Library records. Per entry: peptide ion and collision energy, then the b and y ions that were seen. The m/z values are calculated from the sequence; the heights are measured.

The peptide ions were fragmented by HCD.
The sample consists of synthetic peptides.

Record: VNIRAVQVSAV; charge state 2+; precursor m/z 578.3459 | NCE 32
1) 118.086 | 38 "y1"
2) 189.123 | 74 "y2"
3) 214.119 | 26 "b2"
4) 276.155 | 21 "y3"
5) 277.674 | 1 "b5++"
6) 327.203 | 12 "b3"
7) 375.224 | 4 "y4"
8) 391.238 | 86 "b7++"
9) 440.772 | 14 "b8++"
10) 483.304 | 9 "b4"
11) 484.288 | 21 "b9++"
12) 503.282 | 2 "y5"
13) 519.806 | 5 "b10++"
14) 554.341 | 13 "b5"
15) 653.409 | 51 "b6"
16) 781.468 | 100 "b7"
17) 829.489 | 3 "y8"
18) 880.536 | 44 "b8"
19) 942.573 | 3 "y9"
20) 967.568 | 37 "b9"
21) 1038.605 | 18 "b10"
22) 1056.616 | 2 "y10"

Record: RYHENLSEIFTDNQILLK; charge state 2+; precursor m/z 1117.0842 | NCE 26
1) 728.466 | 33 "y6"
2) 874.405 | 67 "b14++"
3) 930.947 | 67 "b15++"
4) 987.489 | 100 "b16++"
5) 1044.031 | 67 "b17++"

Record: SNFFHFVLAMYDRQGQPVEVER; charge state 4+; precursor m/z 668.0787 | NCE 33
1) 175.119 | 43 "y1"
2) 202.082 | 32 "b2"
3) 349.151 | 9 "b3"
4) 364.701 | 47 "y6++"
5) 403.230 | 14 "y3"
6) 532.273 | 76 "y4"
7) 599.320 | 22 "y10++"
8) 631.341 | 26 "y5"
9) 633.278 | 14 "b5"
10) 656.834 | 37 "y11++"
11) 728.394 | 100 "y6"
12) 738.365 | 89 "y12++"
13) 780.346 | 38 "b6"
14) 803.886 | 70 "y13++"
15) 839.404 | 82 "y14++"
16) 879.415 | 54 "b7"
17) 895.946 | 61 "y15++"
18) 907.428 | 22 "b15++"
19) 945.481 | 24 "y16++"
20) 971.457 | 49 "b16++"
21) 992.499 | 30 "b8"
22) 1019.015 | 20 "y17++"
23) 1063.536 | 33 "b9"

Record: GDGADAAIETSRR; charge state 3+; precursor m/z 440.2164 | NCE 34
1) 173.056 | 30 "b2"
2) 175.119 | 19 "y1"
3) 230.077 | 13 "b3"
4) 260.154 | 10 "y4++"
5) 301.114 | 2 "b4"
6) 324.675 | 4 "y5++"
7) 381.217 | 14 "y6++"
8) 416.735 | 31 "y7++"
9) 418.252 | 1 "y3"
10) 452.254 | 86 "y8++"
11) 509.767 | 100 "y9++"
12) 519.300 | 5 "y4"
13) 545.286 | 19 "y10++"
14) 573.797 | 76 "y11++"
15) 631.310 | 17 "y12++"
16) 648.342 | 6 "y5"
17) 761.426 | 3 "y6"
18) 832.464 | 2 "y7"